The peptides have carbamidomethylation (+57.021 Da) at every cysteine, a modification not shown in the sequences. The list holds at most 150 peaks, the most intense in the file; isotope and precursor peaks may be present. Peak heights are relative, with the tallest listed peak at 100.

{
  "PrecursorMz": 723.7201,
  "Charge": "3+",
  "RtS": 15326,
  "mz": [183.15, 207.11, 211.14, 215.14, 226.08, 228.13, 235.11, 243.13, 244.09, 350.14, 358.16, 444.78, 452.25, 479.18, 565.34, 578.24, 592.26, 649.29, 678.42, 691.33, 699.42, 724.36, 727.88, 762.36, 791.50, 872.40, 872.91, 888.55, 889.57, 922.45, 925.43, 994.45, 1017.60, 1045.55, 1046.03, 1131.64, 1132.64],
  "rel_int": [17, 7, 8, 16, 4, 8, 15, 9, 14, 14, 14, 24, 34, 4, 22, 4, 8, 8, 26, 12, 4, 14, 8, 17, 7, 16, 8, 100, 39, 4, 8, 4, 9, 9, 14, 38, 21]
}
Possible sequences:
#1 IEDYAVAYLNEPLLLSFAK | confident
Molecular formula: C103H157N21O30
Monoisotopic mass: 2168.1405 Da
Share of listed intensity explained: 78%
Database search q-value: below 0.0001
Source protein: NAD-specific glutamate dehydrogenase (gdhB, Q88L55)
Protein positions: 277-295
Taxon: Pseudomonas putida
Precursor neutral mass: 2168.138 Da
Order taken from the database: I1-E2, Y4-A5, S16-K19
Peak annotations:
- 183.15: int. PL-CO
- 207.11: int. YA-CO
- 211.14: int. PL
- 215.14: a2+
- 226.08: int. NE-H2O
- 228.13: int. LN
- 235.11: int. YA
- 243.13: b2+
- 244.09: int. NE
- 350.14: int. DYA
- 358.16: b3+
- 444.78: y8++
- 452.25: y4+
- 479.18: int. EDYA
- 565.34: y5+
- 592.26: b5+
- 678.42: y6+
- 691.33: b6+
- 762.36: b7+
- 791.50: y7+
- 888.55: y8+
- 925.43: b8+
- 1017.60: y9+
- 1131.64: y10+
- 1132.64: y10+ isotope

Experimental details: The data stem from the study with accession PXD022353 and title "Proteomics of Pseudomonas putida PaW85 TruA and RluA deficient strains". The sample was obtained from Pseudomonas putida KT2440. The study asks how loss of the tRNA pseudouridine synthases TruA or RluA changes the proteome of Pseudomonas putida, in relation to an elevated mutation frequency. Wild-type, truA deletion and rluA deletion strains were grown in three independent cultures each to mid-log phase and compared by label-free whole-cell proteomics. Sample conditions: strain: PaW85 (KT2440 isogenic); material: whole cells; genotype: wild type; medium: M9 glucose + casamino acids; time: mid-log phase. The protease here was trypsin. Recorded on LTQ Orbitrap XL.